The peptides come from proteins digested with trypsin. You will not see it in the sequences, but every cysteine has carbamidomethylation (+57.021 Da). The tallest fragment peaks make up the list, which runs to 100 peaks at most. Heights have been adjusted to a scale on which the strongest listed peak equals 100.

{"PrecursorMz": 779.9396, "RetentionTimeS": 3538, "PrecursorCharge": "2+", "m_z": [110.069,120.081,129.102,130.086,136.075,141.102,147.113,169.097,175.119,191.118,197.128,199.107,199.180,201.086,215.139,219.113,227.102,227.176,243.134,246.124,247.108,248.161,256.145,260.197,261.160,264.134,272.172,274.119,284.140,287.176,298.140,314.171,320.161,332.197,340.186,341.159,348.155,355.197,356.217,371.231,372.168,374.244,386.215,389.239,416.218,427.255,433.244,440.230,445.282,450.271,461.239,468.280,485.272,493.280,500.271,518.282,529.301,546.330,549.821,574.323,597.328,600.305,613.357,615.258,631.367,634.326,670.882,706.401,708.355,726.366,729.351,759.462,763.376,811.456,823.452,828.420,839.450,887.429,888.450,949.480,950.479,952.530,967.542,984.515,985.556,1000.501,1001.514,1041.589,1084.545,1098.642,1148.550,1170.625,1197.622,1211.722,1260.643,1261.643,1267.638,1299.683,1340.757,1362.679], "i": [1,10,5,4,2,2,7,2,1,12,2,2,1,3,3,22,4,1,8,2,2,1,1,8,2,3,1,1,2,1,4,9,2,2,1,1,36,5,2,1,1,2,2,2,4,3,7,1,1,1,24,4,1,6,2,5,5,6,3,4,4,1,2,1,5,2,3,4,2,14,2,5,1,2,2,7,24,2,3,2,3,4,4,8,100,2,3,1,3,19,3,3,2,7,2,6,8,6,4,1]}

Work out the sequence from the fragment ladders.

The precursor's neutral mass is 1557.865 Da, given m/z 779.9396 and charge 2+.

y ladder, starting at 19.018 for water plus a proton, read from the C-terminus:
y1 147.113: +128.095 = K
y2 260.197: +113.084 = L/I
y3 389.239: +129.042 = E
y4 518.282: +129.043 = E
y5 631.367: +113.085 = L/I
y6 759.462: +128.095 = K
y8 985.556: +226.094 = a gap, perhaps E + P
y9 1098.642: +113.086 = L/I
y10 1211.722: +113.080 = L/I
y11 1340.757: +129.035 = E
Step from the final y ion to the whole peptide (MH+): 218.11 = a gap, perhaps A + F

b ladder, read from the N-terminal end, beginning with a proton (1.007):
b2 219.113: +218.106 = a gap, perhaps A + F
b3 348.155: +129.042 = E
b4 461.239: +113.084 = L/I
b5 574.323: +113.084 = L/I
b? 1041.589: +467.266 = a stretch of undetermined residues
b? 1299.683: +258.094 = a mass that would fit E + E
From the last b ion up to MH+ less water: 241.18 = a gap, perhaps K + L/I

That gives [218.106 Da]ELL[226.094 Da]KLEELK; these steps do not settle the rest. L stands for leucine or isoleucine, which have the same mass.

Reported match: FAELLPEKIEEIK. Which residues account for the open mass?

218.106: FA, 218.106 by calculation
226.094: PE, 226.095 by calculation
Peptide mass: 1557.865 Da (calculated).

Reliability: very high, 99%
Assignments:
147.113 → y1
260.197 → y2
389.239 → y3
518.282 → y4
631.367 → y5
759.462 → y6
985.556 → y8
493.280 → y8++
1098.642 → y9
549.821 → y9++
1211.722 → y10
1340.757 → y11
670.882 → y11++
706.401 → y12++
219.113 → b2
348.155 → b3
461.239 → b4
574.323 → b5
1041.589 → b9
1299.683 → b11
129.102 → y1-H2O
130.086 → y1-NH3
371.231 → y3-H2O
500.271 → y4-H2O
613.357 → y5-H2O
967.542 → y8-H2O
191.118 → a2
320.161 → a3
433.244 → a4
546.330 → a5
199.107 → internal PE-CO
199.180 → internal LL-CO
201.086 → internal AE
215.139 → internal EL-CO
227.102 → internal PE
227.176 → internal LL
243.134 → internal EL
314.171 → internal AEL
340.186 → internal LPE
355.197 → internal PEK
356.217 → internal ELL
427.255 → internal AELL
468.280 → internal LPEK
597.328 → internal PEKIE
726.366 → internal PEKIEE
120.081 → F immonium